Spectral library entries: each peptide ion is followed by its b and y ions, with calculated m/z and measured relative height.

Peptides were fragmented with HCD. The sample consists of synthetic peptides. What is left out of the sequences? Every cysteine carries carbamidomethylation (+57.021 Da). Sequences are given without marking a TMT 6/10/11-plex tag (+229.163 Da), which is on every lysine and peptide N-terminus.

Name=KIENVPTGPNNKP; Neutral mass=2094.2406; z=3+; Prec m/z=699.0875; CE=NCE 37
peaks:
[116.071] 4 y(1)
[294.218] 7 b(1)(2+)
[350.760] 4 b(2)(2+)
[399.737] 3 y(5)(2+)
[415.281] 39 b(3)(2+)
[472.302] 100 b(4)(2+)
[473.328] 15 y(2)
[521.837] 32 b(5)(2+)
[527.298] 7 y(8)(2+)
[570.363] 6 b(6)(2+)
[587.428] 11 b(1)
[620.887] 5 b(7)(2+)
[649.398] 6 b(8)(2+)
[700.512] 3 b(2)
[701.414] 6 y(4)
[798.467] 12 y(5)
[811.967] 2 b(11)(2+)
[829.555] 7 b(3)
[855.489] 12 y(6)
[943.598] 31 b(4)
[956.536] 9 y(7)
[1042.666] 10 b(5)
[1053.589] 16 y(8)

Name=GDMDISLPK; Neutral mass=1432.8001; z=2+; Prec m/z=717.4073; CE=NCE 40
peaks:
[287.192] 9 b(1)
[376.276] 23 y(1)
[402.219] 48 b(2)
[473.328] 100 y(2)
[533.259] 9 b(3)
[586.413] 6 y(3)
[648.286] 97 b(4)
[673.445] 9 y(4)
[761.370] 20 b(5)
[786.529] 4 y(5)
[848.402] 35 b(6)
[961.486] 9 b(7)

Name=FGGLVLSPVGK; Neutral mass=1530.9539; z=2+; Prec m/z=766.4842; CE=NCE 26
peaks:
[376.276] 13 y(1)
[377.239] 32 b(1)
[433.297] 34 y(2)
[434.260] 9 b(2)
[491.282] 12 b(3)
[532.366] 3 y(3)
[604.366] 53 b(4)
[629.418] 100 y(4)
[703.434] 80 b(5)
[716.450] 84 y(5)
[816.518] 78 b(6)
[829.534] 72 y(6)
[903.550] 78 b(7)
[928.603] 36 y(7)
[1041.687] 6 y(8)
[1098.708] 10 y(9)
[1099.671] 20 b(9)
[1155.730] 28 y(10)
[1156.693] 13 b(10)

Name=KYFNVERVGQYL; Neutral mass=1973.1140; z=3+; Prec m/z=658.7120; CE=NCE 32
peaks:
[132.102] 25 y(1)
[294.218] 70 b(1)(2+)
[295.165] 82 y(2)
[375.749] 74 b(2)(2+)
[449.284] 95 b(3)(2+)
[506.305] 100 b(4)(2+)
[555.839] 67 b(5)(2+)
[587.428] 23 b(1)
[620.361] 88 b(6)(2+)
[698.411] 22 b(7)(2+)
[735.415] 36 y(6)
[776.456] 47 b(9)(2+)
[840.485] 59 b(10)(2+)
[864.457] 37 y(7)
[922.017] 10 b(11)(2+)
[963.526] 29 y(8)
[1077.569] 51 y(9)
[1224.637] 25 y(10)
[1387.700] 25 y(11)

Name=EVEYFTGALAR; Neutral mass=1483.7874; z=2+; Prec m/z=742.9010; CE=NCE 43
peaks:
[175.119] 100 y(1)
[246.156] 14 y(2)
[359.213] 96 b(1)
[430.277] 25 y(4)
[458.281] 34 b(2)
[487.299] 16 y(5)
[587.324] 82 b(3)
[588.346] 20 y(6)
[735.415] 11 y(7)
[750.387] 63 b(4)
[897.456] 18 b(5)
[898.478] 26 y(8)
[998.503] 5 b(6)
[1027.521] 12 y(9)
[1055.525] 20 b(7)
[1126.589] 28 y(10)
[1239.646] 1 b(9)